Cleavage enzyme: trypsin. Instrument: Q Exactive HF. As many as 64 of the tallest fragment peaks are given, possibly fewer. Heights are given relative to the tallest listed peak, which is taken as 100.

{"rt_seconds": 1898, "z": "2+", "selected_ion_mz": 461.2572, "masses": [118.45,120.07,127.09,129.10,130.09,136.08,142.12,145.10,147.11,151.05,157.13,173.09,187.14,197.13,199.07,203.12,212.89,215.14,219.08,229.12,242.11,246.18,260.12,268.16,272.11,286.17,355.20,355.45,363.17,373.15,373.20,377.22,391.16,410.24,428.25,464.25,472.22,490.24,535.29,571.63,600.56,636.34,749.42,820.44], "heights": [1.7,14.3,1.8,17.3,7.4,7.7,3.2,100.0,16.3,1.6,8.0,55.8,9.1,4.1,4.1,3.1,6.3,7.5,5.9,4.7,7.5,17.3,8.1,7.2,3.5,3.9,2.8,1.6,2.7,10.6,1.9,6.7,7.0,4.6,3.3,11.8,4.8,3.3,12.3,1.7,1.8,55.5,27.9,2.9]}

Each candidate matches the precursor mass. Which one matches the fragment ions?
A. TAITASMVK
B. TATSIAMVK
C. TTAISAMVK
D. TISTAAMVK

A, that is, TAITASMVK.

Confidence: 99%
Peak assignments: 145.10: a(2), 173.09: b(2), 636.34: y(6), 749.42: y(7), 129.10: y(1)-H2O, 246.18: y(2), 147.11: y(1), 535.29: y(5), 464.25: y(4), 187.14: int. IT-CO, 260.12: int. TAS, 215.14: int. IT, 242.11: int. TAS-H2O, 130.09: y(1)-NH3, 268.16: b(3)-H2O, 391.16: int. TASM, 377.22: y(3), 219.08: int. SM, 197.13: int. IT-H2O, 286.17: b(3)